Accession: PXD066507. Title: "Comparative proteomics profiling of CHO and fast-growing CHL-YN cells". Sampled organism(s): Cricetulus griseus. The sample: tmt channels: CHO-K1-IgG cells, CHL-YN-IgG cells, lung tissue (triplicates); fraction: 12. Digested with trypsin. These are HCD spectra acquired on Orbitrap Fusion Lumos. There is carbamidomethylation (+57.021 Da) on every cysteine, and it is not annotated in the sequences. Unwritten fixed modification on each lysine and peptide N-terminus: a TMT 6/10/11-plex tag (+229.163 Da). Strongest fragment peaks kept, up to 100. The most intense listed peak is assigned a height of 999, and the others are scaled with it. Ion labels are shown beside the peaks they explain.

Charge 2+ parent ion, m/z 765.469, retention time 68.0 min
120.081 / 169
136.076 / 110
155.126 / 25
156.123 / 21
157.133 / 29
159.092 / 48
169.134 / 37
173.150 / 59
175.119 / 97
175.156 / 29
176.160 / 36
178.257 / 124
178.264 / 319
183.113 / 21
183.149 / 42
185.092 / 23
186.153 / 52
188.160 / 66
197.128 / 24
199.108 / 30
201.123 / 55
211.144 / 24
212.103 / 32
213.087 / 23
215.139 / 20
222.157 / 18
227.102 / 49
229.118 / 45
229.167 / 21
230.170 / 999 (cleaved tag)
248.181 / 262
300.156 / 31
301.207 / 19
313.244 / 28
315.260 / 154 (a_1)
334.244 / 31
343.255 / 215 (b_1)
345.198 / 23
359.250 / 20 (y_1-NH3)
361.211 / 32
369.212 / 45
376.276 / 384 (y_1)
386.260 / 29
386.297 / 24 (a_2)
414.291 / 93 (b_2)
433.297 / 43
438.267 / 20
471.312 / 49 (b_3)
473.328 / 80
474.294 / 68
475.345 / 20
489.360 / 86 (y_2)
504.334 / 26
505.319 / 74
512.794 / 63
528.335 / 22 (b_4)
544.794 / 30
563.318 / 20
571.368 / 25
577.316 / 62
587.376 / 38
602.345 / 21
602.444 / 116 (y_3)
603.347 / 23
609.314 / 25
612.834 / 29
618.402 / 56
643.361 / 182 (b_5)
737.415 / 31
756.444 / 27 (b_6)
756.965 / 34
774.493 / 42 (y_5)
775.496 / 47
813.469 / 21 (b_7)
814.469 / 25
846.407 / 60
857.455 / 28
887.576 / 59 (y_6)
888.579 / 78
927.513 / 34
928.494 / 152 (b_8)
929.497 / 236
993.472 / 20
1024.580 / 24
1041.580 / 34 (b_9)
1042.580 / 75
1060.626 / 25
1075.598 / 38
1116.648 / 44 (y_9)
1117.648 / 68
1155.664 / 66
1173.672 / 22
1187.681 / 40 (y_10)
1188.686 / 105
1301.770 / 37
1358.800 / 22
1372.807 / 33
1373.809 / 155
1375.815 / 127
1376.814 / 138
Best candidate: LAGGDLGDLLK
Confidence in the match: 0.99
Calculated monoisotopic mass: 1528.9230 Da
Neutral mass: 1528.923 Da
Order not fixed by the main ion series: none